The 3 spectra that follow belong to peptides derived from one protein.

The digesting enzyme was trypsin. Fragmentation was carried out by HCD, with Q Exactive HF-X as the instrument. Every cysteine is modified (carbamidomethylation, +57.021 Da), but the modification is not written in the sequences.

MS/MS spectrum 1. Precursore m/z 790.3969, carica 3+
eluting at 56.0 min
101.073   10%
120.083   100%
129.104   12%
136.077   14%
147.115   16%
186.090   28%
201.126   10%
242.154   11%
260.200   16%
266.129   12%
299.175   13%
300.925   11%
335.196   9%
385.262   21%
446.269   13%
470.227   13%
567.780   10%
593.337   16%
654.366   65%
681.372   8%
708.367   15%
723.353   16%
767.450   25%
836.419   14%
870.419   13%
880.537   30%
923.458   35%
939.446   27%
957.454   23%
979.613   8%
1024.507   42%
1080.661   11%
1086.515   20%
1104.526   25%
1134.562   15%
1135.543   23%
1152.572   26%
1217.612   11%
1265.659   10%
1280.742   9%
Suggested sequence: GAHLSAGEFSFIQTSQDFGELK - near certain
Peak assignments:
101.073 → a2
120.083 → immonium F
129.104 → y1-H2O
147.115 → y1
201.126 → int. LS
242.154 → int. IQ
260.200 → y2
266.129 → b3
446.269 → y4
470.227 → b10-H2O²⁺
567.780 → y10-H2O²⁺
593.337 → y5
708.367 → y6
723.353 → b8
836.419 → y7
870.419 → b9
923.458 → y8
939.446 → b10-H2O
957.454 → b10
1024.507 → y9
1086.515 → b11-H2O
1104.526 → b11
1134.562 → y10-H2O
1135.543 → y10-NH3
1152.572 → y10
1217.612 → b12
1265.659 → y11

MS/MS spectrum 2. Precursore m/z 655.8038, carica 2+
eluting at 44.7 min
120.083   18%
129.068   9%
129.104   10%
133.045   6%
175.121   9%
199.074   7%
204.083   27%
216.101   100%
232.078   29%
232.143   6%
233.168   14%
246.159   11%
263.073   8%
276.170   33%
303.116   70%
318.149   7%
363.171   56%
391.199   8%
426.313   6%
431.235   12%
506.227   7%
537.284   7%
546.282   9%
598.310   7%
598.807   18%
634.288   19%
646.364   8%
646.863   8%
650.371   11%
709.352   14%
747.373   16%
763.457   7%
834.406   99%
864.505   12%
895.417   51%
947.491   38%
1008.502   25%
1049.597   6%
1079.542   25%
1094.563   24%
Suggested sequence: CAALGEYWQGR - very likely
Peak assignments:
133.045 → a1
175.121 → y1
204.083 → a2
232.078 → b2
232.143 → y2
303.116 → b3
546.282 → y4
709.352 → y5
895.417 → y7
1008.502 → y8
1079.542 → y9
Probably co-isolated: TNFISIQDDTR [z=2] - b2 216.101, y2 276.170, b3 363.171, y3 391.199, y4 506.227, y5 634.288, y6 747.373, y7 834.406, y8 947.491, y9 1094.563

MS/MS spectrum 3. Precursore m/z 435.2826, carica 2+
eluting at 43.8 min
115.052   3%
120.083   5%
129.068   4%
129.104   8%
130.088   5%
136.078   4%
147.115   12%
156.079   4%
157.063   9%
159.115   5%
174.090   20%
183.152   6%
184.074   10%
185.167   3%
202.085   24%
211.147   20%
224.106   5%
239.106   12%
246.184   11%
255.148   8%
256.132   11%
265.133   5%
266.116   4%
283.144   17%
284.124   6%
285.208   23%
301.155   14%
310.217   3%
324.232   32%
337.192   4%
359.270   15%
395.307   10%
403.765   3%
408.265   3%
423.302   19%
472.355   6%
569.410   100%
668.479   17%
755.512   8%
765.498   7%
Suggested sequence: NSVPLLVK - near certain
Peak assignments:
129.104 → y1-H2O
130.088 → y1-NH3
147.115 → y1
174.090 → a2
183.152 → int. PL-CO
184.074 → b2-H2O
202.085 → b2
211.147 → int. PL
246.184 → y2
283.144 → b3-H2O
284.124 → b3-NH3
285.208 → y5²⁺
301.155 → b3
310.217 → int. VPL
324.232 → int. PLL
359.270 → y3
423.302 → int. VPLL
472.355 → y4
569.410 → y5
668.479 → y6
755.512 → y7

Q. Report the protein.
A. ROK family protein (RAK27_01630, A0AAW9JLD6, Carnobacterium maltaromaticum).

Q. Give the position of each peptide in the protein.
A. CAALGEYWQGR (108-118), GAHLSAGEFSFIQTSQDFGELK (147-168), NSVPLLVK (175-182).

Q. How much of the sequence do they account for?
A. 41/300 residues (14%).